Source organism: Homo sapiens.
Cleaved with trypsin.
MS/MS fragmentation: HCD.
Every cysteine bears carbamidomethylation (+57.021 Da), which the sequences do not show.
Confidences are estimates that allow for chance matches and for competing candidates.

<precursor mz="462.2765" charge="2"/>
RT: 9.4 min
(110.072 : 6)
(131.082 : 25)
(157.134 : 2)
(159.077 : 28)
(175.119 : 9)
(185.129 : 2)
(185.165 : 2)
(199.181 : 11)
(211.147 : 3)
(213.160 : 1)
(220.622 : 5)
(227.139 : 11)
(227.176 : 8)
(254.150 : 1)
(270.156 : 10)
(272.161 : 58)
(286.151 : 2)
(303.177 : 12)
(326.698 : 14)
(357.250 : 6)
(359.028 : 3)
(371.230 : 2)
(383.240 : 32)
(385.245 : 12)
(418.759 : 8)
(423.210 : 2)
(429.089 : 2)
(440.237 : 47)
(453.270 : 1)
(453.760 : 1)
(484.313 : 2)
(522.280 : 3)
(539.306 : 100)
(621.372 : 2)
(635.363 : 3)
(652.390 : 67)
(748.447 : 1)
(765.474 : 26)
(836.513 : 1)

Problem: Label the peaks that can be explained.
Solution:
539.306: y4
652.390: y5
272.161: b3
440.237: y3
383.240: y6²⁺
159.077: b2
765.474: y6
131.082: a2
326.698: y5²⁺
385.245: b4
303.177: y2
199.181: int(LI-CO)
270.156: y4²⁺
175.119: y1
227.176: int(LI)
418.759: y7²⁺
110.072: imm. H
357.250: a4
635.363: y5-NH3
522.280: y4-NH3
423.210: y3-NH3
185.165: int(IV-CO)
484.313: b5
621.372: b6
286.151: y2-NH3
157.134: int(AL-CO)
185.129: int(AL)
213.160: int(IV)
254.150: b3-H2O
453.760: precursor-NH3²⁺
836.513: y7
453.270: precursor-H2O²⁺
748.447: y6-NH3

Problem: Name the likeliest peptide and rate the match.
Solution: SALIVHQR
Estimated probability: 99%

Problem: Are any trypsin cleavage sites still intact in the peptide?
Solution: The peptide contains none.

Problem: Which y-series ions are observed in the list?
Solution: y1, y2, y3, y4, y5, y6 and y7.

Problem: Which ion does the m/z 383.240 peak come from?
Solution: That peak, m/z 383.240, is y6²⁺: the last 6 residues (LIVHQR), charge 2+.

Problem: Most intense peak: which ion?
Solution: The peak at m/z 539.306 is y4: the last 4 residues (VHQR), charge 1+.